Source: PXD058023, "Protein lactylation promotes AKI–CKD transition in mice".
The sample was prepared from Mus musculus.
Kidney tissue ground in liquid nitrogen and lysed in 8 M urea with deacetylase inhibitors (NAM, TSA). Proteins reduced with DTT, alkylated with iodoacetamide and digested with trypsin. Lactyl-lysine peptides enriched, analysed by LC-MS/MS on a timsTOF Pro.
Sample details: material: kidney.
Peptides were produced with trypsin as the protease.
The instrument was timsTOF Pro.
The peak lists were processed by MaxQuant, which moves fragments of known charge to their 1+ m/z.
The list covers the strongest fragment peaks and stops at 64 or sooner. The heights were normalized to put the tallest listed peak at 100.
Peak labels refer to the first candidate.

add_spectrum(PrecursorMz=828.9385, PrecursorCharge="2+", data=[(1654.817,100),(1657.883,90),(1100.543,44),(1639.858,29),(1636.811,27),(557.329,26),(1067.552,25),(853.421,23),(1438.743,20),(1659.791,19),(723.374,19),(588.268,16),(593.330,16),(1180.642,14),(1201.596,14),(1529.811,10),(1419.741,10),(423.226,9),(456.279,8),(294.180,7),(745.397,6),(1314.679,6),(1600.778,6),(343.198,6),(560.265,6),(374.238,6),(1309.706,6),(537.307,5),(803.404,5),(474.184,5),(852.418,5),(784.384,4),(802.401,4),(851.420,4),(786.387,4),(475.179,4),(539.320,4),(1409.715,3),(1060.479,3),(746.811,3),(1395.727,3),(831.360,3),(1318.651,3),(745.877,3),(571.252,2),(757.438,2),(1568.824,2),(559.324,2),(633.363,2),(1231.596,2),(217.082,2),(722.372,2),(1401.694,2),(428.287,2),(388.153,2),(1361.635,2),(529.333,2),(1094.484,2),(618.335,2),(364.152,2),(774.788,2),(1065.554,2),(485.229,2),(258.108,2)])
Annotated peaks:
m/z 374.238: y3+
m/z 745.397: y6+
m/z 1100.543: y9+
m/z 1201.596: y10+
m/z 1314.679: y11+
m/z 343.198: b3+
m/z 456.279: b4+
m/z 557.329: b5+
m/z 539.320: b5-H2O+
m/z 428.287: a4+
m/z 529.333: a5+
Best hit: GAK(hib)LTPEEEEILNK, tentative